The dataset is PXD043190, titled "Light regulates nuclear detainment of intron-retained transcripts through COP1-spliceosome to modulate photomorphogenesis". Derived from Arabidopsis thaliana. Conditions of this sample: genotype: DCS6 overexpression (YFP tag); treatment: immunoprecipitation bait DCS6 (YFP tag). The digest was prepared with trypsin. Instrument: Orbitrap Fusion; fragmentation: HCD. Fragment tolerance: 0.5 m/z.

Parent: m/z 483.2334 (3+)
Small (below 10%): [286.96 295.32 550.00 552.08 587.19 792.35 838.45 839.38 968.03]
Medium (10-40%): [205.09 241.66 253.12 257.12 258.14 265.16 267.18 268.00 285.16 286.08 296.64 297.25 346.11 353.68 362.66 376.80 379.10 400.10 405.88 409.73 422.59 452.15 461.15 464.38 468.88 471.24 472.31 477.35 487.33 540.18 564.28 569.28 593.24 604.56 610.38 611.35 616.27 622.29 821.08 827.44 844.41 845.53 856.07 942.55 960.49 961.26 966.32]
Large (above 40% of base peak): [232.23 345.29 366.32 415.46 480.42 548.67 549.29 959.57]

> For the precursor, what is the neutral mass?
M = (m/z − 1.00728) × 3 = 1446.678 Da.

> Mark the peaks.
b2: 205.09
y2: 232.23
y4 2+: 241.66
y3: 345.29
y9 3+: 366.32
y10 3+: 415.46
y11 3+ or y4-H2O: 464.38
b4-H2O or y8-H2O 2+: 471.24
precursor-H2O 3+: 477.35
y8 2+: 480.42
y9 2+: 548.67
y5: 610.38
y10 2+: 622.29
y7-NH3: 827.44
b7: 838.45
y7: 844.41
y7 isotope: 845.53
y8: 959.57
y8 isotope: 960.49

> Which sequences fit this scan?
GFFHDSFQHLGR
Confidence: 0.99

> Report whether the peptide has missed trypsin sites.
Count: 0.

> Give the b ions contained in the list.
b2 and b7.

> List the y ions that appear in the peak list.
y2, y3, y4, y5, y7, y8, y9 and y10.